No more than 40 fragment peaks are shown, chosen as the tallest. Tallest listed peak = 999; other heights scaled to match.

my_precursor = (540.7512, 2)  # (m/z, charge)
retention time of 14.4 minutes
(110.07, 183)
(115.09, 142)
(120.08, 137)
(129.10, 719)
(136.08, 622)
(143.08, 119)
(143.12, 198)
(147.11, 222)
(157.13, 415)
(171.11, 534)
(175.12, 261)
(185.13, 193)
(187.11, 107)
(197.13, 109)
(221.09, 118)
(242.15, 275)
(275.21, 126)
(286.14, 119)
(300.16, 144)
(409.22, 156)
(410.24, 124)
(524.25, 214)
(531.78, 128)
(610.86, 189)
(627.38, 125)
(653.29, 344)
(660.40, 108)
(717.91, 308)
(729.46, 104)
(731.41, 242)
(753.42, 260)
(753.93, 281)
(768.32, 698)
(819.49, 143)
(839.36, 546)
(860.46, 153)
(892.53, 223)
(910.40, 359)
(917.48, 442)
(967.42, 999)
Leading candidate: LGAADEDSFR, 0.90
Molecular formula: C45H69N13O18; Backbone bonds with an ion: 8 of 9; Organism: Acididesulfobacillus acetoxydans; Residues the ladder does not order: S8-F9
Ion assignments: 967.42: y(9); 768.32: y(6); 839.36: y(7); 171.11: b(2); 910.40: y(8); 653.29: y(5); 242.15: b(3); 175.12: y(1); 524.25: y(4); 143.12: a(2); 409.22: y(3); 115.09: int. AA-CO; 120.08: Imm-F; 143.08: int. AA

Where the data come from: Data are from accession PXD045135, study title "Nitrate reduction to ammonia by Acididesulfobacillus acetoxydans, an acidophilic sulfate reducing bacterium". Organism(s): Acididesulfobacillus acetoxydans. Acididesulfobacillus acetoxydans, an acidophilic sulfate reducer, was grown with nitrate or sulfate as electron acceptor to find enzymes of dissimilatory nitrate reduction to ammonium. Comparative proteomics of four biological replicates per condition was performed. The sample: strain: DSM 29876; material: cells; medium: anoxic basal medium with glycerol and yeast extract; time: mid-exponential phase; treatment: nitrate as electron acceptor (20 mM nitrate). The sample was digested using trypsin. These are HCD spectra acquired on Orbitrap Exploris 480.